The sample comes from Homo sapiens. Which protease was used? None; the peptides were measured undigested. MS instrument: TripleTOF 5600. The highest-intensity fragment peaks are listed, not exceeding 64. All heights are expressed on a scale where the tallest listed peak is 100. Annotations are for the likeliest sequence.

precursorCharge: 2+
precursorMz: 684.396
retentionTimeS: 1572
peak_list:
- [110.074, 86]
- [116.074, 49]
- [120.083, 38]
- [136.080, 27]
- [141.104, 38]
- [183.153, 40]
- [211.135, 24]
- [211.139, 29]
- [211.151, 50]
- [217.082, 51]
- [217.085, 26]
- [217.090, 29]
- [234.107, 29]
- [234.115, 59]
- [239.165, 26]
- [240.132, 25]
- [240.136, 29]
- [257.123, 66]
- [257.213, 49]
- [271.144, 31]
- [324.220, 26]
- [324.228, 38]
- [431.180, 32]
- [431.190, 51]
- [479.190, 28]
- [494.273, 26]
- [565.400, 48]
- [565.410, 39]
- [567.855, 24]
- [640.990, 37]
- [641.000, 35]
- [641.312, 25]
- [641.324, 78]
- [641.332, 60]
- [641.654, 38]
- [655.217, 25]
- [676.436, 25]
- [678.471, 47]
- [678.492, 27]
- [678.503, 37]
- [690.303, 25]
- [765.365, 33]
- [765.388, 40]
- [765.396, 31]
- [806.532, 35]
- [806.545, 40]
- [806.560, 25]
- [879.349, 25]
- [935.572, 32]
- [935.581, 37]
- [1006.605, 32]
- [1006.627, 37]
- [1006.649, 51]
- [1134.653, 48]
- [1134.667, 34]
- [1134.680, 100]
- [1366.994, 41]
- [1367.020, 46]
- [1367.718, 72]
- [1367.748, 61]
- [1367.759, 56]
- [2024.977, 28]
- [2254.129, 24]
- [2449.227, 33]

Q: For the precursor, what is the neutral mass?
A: M = (m/z − 1.00728) × 2 = 1366.777 Da.

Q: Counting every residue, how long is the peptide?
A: Residues: 12.

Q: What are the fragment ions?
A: b(10) (1134.680) | y(2)-NH3 (217.082) | b(7) (806.545) | b(5) (565.410) | b(3) (324.228) | b(9) (1006.627) | b(8) (935.581) | y(2) (234.107) | b(6) (678.492) | y(6) (690.303) | b(10)++ (567.855)

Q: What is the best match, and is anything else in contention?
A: PLLKLLQEAQQS
Reliability: very high, 99%